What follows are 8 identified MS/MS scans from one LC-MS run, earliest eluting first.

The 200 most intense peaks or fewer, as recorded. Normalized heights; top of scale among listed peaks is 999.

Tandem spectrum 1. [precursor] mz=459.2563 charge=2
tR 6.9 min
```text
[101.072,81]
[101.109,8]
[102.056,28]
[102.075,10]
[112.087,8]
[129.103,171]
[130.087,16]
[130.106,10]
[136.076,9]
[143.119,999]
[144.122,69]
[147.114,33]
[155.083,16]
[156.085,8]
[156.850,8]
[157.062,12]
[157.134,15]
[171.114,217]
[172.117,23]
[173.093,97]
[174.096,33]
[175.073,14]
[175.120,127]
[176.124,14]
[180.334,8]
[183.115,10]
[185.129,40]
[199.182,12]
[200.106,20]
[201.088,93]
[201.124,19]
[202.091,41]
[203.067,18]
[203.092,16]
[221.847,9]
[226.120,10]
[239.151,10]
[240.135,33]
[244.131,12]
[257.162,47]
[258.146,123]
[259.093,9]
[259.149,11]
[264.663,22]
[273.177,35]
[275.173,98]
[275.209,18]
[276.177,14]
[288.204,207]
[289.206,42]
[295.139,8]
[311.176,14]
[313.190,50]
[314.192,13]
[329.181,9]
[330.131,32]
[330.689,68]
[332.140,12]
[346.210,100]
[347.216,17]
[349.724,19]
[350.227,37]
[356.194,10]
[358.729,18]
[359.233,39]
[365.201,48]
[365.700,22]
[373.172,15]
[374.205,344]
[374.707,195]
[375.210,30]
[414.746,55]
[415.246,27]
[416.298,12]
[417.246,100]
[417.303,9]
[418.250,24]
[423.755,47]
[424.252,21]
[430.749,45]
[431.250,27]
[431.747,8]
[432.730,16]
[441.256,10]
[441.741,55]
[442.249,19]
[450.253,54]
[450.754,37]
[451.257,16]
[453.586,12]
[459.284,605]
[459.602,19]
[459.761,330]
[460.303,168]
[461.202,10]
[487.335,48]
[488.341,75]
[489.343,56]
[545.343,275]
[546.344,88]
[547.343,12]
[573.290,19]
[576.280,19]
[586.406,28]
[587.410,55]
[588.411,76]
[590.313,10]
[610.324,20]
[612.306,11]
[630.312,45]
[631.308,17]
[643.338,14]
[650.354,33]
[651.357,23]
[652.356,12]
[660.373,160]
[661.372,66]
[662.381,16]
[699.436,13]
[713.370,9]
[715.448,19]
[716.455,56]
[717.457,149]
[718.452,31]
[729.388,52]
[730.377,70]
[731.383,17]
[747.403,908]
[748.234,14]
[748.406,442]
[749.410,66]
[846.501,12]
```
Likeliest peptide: GISDKEIR, probability 99%
Monoisotopic mass: 916.4978 Da | Mass error: +0.3 ppm | Taxon: Acididesulfobacillus acetoxydans | Observed mass: 916.498 Da
Identified fragments:
175.120,y1
288.204,y2
417.246,y3
545.343,y4
273.177,y4++
660.373,y5
330.689,y5++
747.403,y6
374.205,y6++
430.749,y7++
171.114,b2
258.146,b3
373.172,b4
630.312,b6
264.663,y4-NH3++
643.338,y5-NH3
729.388,y6-H2O
730.377,y6-NH3
365.201,y6-H2O++
240.135,b3-H2O
612.306,b6-H2O
143.119,a2
450.253,p-H2O++
175.073,int. SD-CO
183.115,int. IS-H2O
201.124,int. IS
203.067,int. SD
244.131,int. DK
101.109,imm. K
102.056,imm. E
112.087,imm. R-NH3
144.122,a2 isotope
172.117,b2 isotope
176.124,y1 isotope
259.149,b3 isotope
289.206,y2 isotope
365.700,y6-H2O++ isotope
374.707,y6++ isotope
375.210,y6++ 2nd isotope
418.250,y3 isotope
431.250,y7++ isotope
431.747,y7++ 2nd isotope
450.754,p-H2O++ isotope
451.257,p-H2O++ 2nd isotope
546.344,y4 isotope
547.343,y4 2nd isotope
661.372,y5 isotope
662.381,y5 2nd isotope
731.383,y6-NH3 isotope
748.406,y6 isotope
749.410,y6 2nd isotope
Probably mixed in: AEEVAKLR [z=2] - b2 201.088, b3 330.131, y3 416.298, y4 487.335, y5 586.406, y6 715.448

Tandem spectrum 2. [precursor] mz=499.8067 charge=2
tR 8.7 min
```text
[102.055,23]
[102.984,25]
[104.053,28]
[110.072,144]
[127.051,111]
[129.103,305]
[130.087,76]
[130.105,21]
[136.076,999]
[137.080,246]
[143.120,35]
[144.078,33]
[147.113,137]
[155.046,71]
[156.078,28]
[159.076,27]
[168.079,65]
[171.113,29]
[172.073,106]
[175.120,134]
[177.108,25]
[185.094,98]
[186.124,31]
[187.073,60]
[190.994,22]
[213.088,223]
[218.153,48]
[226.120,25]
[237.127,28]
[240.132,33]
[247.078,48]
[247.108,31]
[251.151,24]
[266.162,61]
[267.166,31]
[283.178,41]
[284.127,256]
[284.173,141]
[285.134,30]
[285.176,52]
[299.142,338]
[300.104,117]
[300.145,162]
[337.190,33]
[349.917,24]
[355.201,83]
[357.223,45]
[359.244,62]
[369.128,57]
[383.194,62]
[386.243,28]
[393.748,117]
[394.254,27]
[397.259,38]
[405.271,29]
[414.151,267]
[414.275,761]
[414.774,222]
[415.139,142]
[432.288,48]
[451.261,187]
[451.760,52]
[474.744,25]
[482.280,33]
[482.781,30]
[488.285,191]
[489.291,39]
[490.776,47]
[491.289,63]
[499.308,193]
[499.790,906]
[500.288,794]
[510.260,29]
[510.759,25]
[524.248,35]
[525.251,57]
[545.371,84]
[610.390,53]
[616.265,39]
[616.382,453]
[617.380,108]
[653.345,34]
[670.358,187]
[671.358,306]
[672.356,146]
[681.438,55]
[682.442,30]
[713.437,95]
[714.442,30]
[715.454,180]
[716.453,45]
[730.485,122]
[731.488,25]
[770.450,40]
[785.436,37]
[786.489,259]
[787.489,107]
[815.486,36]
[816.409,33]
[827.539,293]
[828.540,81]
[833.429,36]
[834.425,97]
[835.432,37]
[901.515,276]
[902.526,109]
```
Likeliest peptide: GNPGKLTLAK, probability 99%
Monoisotopic mass: 997.5920 Da | Mass error: +6.8 ppm | Taxon: Acididesulfobacillus acetoxydans | Observed mass: 997.599 Da
Identified fragments:
147.113,y1
218.153,y2
432.288,y4
545.371,y5
730.485,y7
827.539,y8
414.275,y8++
172.073,b2
284.173,b6++
129.103,y1-H2O
130.087,y1-NH3
405.271,y8-H2O++
155.046,b2-NH3
144.078,a2
491.289,p-NH3++
283.178,int. PGK
130.105,y1-H2O isotope
414.774,y8++ isotope
731.488,y7 isotope
828.540,y8 isotope

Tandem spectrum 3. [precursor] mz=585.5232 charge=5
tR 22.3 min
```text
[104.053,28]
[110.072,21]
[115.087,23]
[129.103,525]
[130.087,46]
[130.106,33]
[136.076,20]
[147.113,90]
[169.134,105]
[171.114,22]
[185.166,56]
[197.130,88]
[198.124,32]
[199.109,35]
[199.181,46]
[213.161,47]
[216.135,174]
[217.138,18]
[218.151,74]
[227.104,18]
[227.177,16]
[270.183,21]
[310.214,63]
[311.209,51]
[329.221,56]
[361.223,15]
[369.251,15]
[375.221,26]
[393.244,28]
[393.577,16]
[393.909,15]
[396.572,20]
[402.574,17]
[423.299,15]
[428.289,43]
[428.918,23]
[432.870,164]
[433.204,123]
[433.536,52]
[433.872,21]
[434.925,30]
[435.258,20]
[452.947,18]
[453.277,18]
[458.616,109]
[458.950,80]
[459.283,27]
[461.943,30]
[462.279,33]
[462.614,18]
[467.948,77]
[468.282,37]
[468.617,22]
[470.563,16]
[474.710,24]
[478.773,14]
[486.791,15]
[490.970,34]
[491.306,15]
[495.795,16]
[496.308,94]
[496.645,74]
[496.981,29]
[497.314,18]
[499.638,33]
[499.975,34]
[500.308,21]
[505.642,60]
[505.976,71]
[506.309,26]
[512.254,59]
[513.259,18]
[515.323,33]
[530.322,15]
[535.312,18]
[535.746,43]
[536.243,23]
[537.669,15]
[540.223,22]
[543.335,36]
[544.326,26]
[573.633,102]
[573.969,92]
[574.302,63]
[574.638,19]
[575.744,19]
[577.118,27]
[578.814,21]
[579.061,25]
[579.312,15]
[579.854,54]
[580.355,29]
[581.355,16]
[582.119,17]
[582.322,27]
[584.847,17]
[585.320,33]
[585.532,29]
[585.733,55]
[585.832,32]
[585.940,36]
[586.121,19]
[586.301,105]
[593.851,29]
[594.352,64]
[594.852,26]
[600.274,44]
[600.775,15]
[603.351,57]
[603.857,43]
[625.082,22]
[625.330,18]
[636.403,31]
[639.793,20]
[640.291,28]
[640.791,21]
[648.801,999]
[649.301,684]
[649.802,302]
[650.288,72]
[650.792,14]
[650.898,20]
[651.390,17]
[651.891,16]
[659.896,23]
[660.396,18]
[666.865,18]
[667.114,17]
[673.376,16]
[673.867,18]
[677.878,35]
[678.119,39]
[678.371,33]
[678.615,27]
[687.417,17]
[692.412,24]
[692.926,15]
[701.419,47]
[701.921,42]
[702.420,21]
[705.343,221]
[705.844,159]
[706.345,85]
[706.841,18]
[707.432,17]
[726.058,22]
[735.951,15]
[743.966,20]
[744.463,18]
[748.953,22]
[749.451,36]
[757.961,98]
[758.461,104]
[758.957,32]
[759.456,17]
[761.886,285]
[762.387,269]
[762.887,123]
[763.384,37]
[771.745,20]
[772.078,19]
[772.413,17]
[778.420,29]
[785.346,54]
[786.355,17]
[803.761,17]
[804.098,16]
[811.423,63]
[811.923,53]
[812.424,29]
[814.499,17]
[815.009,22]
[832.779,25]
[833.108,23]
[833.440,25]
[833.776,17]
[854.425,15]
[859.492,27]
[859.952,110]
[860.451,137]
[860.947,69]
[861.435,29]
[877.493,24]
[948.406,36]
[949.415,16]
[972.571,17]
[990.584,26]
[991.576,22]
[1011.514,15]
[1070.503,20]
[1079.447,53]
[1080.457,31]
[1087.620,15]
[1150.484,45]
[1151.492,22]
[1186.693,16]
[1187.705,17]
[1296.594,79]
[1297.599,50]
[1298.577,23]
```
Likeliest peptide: LVSPHGGKLTPVLLPESERADYM(ox)AKAK, probability 90%
Monoisotopic mass: 2922.5637 Da | Mass error: +5.4 ppm | Taxon: Acididesulfobacillus acetoxydans | Observed mass: 2922.580 Da
Identified fragments:
147.113,y1
218.151,y2
778.420,y21+++
213.161,b2
990.584,b10
495.795,b10++
1087.620,b11
544.326,b11++
1186.693,b12
593.851,b12++
129.103,y1-H2O
130.087,y1-NH3
329.221,y3-NH3
860.451,y15-H2O++
972.571,b10-H2O
486.791,b10-H2O++
535.312,b11-H2O++
185.166,a2
582.119,p-NH3^5
104.053,imm. M
110.072,imm. H
136.076,imm. Y
130.106,y1-H2O isotope
582.322,p-NH3^5 isotope
860.947,y15-H2O++ isotope
1187.705,b12 isotope

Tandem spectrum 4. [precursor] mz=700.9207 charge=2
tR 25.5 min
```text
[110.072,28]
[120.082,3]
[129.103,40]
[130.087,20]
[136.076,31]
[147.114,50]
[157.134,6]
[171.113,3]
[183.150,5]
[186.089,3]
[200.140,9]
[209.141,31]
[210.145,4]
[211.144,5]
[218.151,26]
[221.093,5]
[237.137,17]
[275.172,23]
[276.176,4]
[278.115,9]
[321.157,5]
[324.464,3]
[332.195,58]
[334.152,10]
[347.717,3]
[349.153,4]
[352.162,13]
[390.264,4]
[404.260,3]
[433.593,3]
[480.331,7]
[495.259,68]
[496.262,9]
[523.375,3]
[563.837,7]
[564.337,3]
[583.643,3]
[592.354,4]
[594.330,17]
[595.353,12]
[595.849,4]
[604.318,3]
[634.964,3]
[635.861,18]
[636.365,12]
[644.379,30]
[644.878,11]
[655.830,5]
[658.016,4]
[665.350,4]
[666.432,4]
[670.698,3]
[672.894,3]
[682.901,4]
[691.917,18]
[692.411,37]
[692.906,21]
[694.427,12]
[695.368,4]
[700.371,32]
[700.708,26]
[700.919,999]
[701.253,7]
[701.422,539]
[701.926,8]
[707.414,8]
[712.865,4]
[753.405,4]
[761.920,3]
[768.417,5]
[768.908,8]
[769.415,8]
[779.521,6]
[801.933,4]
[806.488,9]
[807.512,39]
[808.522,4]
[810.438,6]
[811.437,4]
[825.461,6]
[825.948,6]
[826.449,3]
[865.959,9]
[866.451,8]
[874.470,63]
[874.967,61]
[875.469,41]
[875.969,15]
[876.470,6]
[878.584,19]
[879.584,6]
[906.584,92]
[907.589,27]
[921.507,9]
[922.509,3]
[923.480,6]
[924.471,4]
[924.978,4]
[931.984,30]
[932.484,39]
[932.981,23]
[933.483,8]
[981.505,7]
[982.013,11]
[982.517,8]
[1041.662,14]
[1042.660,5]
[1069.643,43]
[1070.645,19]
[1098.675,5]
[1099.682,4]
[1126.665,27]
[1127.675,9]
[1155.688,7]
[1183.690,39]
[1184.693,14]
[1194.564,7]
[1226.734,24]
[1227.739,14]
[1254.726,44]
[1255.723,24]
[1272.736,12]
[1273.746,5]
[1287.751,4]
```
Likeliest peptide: LPIRDVLVYGGAK, probability 99%
Monoisotopic mass: 1399.8187 Da | Mass error: +5.8 ppm | Taxon: Acididesulfobacillus acetoxydans | Observed mass: 1399.827 Da
Identified fragments:
147.114,y1
218.151,y2
275.172,y3
332.195,y4
495.259,y5
594.330,y6
707.414,y7
806.488,y8
921.507,y9
1287.751,y12
644.379,y12++
211.144,b2
480.331,b4
595.353,b5
694.427,b6
347.717,b6++
807.512,b7
404.260,b7++
906.584,b8
1069.643,b9
1126.665,b10
563.837,b10++
1183.690,b11
592.354,b11++
1254.726,b12
129.103,y1-H2O
130.087,y1-NH3
200.140,y2-H2O
635.861,y12-NH3++
183.150,a2
666.432,a6
779.521,a7
878.584,a8
1098.675,a10
1155.688,a11
1226.734,a12
691.917,p-H2O++
692.411,p-NH3++
700.919,p++
186.089,int. GGA
221.093,int. YG
278.115,int. YGG
349.153,int. YGGA
136.076,imm. Y
276.176,y3 isotope
496.262,y5 isotope
564.337,b10++ isotope
636.365,y12-NH3++ isotope
644.878,y12++ isotope
692.906,p-NH3++ isotope
701.422,p++ isotope
701.926,p++ 2nd isotope
808.522,b7 isotope
879.584,a8 isotope
907.589,b8 isotope
922.509,y9 isotope
1070.645,b9 isotope
1099.682,a10 isotope
1127.675,b10 isotope
1184.693,b11 isotope
1227.739,a12 isotope
1255.723,b12 isotope

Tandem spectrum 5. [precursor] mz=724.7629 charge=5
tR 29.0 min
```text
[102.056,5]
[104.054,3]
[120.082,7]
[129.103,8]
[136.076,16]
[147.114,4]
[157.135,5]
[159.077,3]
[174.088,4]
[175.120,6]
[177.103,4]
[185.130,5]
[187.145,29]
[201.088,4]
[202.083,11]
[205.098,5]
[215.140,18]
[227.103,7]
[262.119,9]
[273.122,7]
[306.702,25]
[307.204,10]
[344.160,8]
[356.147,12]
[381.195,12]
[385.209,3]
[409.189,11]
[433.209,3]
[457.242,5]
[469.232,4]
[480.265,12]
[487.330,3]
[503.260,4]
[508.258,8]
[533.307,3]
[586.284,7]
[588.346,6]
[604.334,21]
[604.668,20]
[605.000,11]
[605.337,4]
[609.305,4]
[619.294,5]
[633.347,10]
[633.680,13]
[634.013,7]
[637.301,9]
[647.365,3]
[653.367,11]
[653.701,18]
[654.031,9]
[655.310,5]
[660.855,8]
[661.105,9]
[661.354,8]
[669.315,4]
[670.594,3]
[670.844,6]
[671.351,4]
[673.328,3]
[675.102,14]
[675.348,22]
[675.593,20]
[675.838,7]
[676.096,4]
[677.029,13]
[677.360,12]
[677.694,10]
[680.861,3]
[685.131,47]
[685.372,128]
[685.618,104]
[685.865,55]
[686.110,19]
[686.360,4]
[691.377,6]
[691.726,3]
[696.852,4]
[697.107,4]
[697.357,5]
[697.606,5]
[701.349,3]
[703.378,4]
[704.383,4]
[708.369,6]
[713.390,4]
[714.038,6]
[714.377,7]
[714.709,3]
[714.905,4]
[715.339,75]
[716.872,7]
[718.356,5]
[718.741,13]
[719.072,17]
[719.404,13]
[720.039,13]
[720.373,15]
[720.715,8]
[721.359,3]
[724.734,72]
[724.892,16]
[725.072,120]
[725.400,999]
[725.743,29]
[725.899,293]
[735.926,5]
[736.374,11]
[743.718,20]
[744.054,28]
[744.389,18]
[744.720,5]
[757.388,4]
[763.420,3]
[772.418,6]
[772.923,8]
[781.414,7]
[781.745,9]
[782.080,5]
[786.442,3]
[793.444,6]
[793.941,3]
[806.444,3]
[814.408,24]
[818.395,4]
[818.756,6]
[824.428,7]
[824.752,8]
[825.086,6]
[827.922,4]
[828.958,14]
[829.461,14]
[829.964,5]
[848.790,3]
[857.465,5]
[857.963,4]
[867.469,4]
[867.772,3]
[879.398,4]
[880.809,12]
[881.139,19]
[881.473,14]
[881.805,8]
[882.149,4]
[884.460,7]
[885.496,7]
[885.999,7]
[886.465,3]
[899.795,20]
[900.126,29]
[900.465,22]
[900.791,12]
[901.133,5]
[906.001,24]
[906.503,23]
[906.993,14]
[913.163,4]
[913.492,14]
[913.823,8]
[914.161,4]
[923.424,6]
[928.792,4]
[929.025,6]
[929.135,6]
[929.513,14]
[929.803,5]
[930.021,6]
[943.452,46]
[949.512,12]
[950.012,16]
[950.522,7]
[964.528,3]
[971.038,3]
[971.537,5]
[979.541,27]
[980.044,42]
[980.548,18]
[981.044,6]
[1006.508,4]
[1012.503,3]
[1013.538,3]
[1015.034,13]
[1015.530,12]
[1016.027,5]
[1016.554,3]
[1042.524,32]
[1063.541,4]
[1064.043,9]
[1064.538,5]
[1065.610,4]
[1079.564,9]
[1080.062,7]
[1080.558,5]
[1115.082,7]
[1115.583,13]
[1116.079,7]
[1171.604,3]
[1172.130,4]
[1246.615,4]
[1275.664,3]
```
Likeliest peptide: NSAALESYSPEELAEMSPQDAERLGIKDGERVK, probability 99%
Monoisotopic mass: 3618.7472 Da | Mass error: +8.5 ppm | Taxon: Acididesulfobacillus acetoxydans | Observed mass: 3618.778 Da
Identified fragments:
147.114,y1
588.346,y5
703.378,y6
735.926,y13++
793.444,y14++
857.465,y15++
906.001,y16++
604.334,y16+++
949.512,y17++
633.347,y17+++
1015.034,y18++
677.029,y18+++
1079.564,y19++
720.039,y19+++
1115.082,y20++
743.718,y20+++
1171.604,y21++
781.414,y21+++
824.428,y22+++
899.795,y24+++
928.792,y25+++
202.083,b2
273.122,b3
344.160,b4
457.242,b5
586.284,b6
673.328,b7
923.424,b9
129.103,y1-H2O
685.372,y6-H2O
1006.508,y18-NH3++
655.310,b7-H2O
174.088,a2
721.359,p-NH3^5
356.147,int. PEE
385.209,int. AALE
469.232,int. PEEL
669.315,int. PEELAE
102.056,imm. E
104.054,imm. M
136.076,imm. Y
604.668,y16+++ isotope
605.000,y16+++ 2nd isotope
605.337,y16+++ 3rd isotope
633.680,y17+++ isotope
634.013,y17+++ 2nd isotope
677.360,y18+++ isotope
677.694,y18+++ 2nd isotope
720.373,y19+++ isotope
744.054,y20+++ isotope
744.389,y20+++ 2nd isotope
744.720,y20+++ 3rd isotope
781.745,y21+++ isotope
782.080,y21+++ 2nd isotope
793.941,y14++ isotope
857.963,y15++ isotope
900.126,y24+++ isotope
900.465,y24+++ 2nd isotope
906.503,y16++ isotope
929.135,y25+++ isotope
950.012,y17++ isotope
950.522,y17++ 2nd isotope
1015.530,y18++ isotope
1016.027,y18++ 2nd isotope
1080.062,y19++ isotope
1080.558,y19++ 2nd isotope
1115.583,y20++ isotope
1116.079,y20++ 2nd isotope

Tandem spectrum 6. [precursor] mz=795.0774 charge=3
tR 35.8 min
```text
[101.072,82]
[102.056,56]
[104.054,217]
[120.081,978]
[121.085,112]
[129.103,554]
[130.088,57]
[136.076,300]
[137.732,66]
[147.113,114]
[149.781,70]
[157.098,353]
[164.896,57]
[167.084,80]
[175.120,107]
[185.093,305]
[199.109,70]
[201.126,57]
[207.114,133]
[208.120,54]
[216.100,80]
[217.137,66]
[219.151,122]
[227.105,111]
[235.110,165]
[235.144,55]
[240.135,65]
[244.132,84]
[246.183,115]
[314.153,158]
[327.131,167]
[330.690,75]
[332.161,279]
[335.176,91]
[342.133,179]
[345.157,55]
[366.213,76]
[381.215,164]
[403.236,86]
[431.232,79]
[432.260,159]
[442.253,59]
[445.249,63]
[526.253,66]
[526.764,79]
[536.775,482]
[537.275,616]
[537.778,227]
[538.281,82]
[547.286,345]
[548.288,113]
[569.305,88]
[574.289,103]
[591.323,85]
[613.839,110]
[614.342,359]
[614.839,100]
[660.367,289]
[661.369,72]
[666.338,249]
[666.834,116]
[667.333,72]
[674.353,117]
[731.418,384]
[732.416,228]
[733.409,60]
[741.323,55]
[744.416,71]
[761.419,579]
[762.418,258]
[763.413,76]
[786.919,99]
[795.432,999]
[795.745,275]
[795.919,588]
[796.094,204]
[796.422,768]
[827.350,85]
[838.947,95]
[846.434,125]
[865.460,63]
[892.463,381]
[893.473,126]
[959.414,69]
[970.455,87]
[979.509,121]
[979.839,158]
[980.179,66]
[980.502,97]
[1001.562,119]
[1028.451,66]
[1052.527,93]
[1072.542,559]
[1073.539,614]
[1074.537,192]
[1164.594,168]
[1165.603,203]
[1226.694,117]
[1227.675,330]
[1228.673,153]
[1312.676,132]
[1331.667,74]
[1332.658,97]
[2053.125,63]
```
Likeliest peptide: SPFLEKYADLFPEDPMKEVK, probability 99%
Monoisotopic mass: 2382.1817 Da | Mass error: +12.0 ppm | Taxon: Acididesulfobacillus acetoxydans | Observed mass: 2382.210 Da
Identified fragments:
147.113,y1
246.183,y2
731.418,y6
366.213,y6++
846.434,y7
1072.542,y9
536.775,y9++
185.093,b2
332.161,b3
445.249,b4
574.289,b5
865.460,b7
526.253,b9++
1164.594,b10
129.103,y1-H2O
130.088,y1-NH3
167.084,b2-H2O
314.153,b3-H2O
157.098,a2
342.133,int. PED
102.056,imm. E
104.054,imm. M
120.081,imm. F
136.076,imm. Y
121.085,imm. F isotope
537.275,y9++ isotope
537.778,y9++ 2nd isotope
538.281,y9++ 3rd isotope
732.416,y6 isotope
1073.539,y9 isotope
1074.537,y9 2nd isotope
1165.603,b10 isotope

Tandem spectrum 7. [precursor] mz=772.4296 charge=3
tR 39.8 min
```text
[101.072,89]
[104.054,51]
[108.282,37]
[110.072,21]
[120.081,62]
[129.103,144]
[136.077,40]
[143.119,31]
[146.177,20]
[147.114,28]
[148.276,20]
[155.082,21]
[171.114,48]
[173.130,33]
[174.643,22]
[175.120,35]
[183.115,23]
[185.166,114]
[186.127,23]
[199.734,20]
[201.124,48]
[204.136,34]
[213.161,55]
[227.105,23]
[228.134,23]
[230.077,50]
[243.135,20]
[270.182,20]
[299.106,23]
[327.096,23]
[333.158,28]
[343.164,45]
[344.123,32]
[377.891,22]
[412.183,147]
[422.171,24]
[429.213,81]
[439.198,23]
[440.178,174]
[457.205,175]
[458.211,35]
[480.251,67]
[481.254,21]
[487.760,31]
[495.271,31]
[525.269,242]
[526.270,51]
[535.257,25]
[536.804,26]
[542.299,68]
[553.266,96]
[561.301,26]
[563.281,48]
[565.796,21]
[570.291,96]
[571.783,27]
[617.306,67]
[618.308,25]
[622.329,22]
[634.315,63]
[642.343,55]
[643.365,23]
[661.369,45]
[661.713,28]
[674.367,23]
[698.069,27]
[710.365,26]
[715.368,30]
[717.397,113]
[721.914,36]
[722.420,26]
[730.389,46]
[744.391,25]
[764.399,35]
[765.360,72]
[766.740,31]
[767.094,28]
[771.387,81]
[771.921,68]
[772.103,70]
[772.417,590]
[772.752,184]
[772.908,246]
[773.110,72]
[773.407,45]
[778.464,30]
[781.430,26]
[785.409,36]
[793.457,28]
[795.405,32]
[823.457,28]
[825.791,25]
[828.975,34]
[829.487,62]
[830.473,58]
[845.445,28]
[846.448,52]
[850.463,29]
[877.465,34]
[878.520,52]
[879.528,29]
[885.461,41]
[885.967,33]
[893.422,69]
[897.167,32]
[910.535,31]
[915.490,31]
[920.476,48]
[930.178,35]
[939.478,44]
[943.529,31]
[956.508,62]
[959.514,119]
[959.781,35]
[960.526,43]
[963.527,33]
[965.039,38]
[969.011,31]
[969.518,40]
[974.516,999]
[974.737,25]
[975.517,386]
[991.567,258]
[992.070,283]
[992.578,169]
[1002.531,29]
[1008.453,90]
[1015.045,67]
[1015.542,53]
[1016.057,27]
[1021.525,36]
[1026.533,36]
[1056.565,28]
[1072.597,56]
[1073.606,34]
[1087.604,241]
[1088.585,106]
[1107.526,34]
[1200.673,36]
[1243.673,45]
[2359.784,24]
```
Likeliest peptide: TGKTVEDAVTAGLIELGVEREK, probability 90%
Monoisotopic mass: 2314.2380 Da | Mass error: +12.5 ppm | Taxon: Acididesulfobacillus acetoxydans | Observed mass: 2314.267 Da
Identified fragments:
147.114,y1
561.301,y4
717.397,y6
830.473,y7
959.514,y8
1072.597,y9
536.804,y9++
850.463,y16++
1015.045,y19++
565.796,b12++
1243.673,b13
622.329,b13++
129.103,y1-H2O
766.740,p-NH3+++
772.417,p+++
772.752,p+++ isotope
960.526,y8 isotope
1015.542,y19++ isotope
1073.606,y9 isotope

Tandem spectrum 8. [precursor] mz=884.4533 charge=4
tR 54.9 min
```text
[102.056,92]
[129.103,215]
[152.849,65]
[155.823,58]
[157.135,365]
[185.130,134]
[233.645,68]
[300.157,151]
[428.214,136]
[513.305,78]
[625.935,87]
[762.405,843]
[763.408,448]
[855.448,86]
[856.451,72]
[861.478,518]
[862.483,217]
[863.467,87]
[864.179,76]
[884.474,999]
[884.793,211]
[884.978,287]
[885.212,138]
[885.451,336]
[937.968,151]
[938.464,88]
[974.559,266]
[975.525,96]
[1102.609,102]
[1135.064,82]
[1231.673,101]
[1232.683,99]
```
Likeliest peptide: AIDAGLGEDFIDKIADETVGTTAEQIVPFLEEK, probability 90%
Monoisotopic mass: 3533.7665 Da | Mass error: +5.0 ppm | Taxon: Acididesulfobacillus acetoxydans | Observed mass: 3533.784 Da
Identified fragments:
762.405,y6
861.478,y7
974.559,y8
1102.609,y9
1231.673,y10
185.130,b2
300.157,b3
428.214,b5
937.968,b18++
129.103,y1-H2O
157.135,a2
102.056,imm. E
763.408,y6 isotope
862.483,y7 isotope
938.464,b18++ isotope
1232.683,y10 isotope

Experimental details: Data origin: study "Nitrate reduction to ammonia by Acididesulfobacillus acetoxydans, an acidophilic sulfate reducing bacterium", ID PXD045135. Organism(s): Acididesulfobacillus acetoxydans. The sample: strain: DSM 29876; material: cells; medium: anoxic basal medium with glycerol and yeast extract; time: mid-exponential phase; treatment: sulfate as electron acceptor (20 mM sulfate). Protein cleavage by trypsin. Peptides were fragmented with HCD and the spectra were recorded on Orbitrap Exploris 480.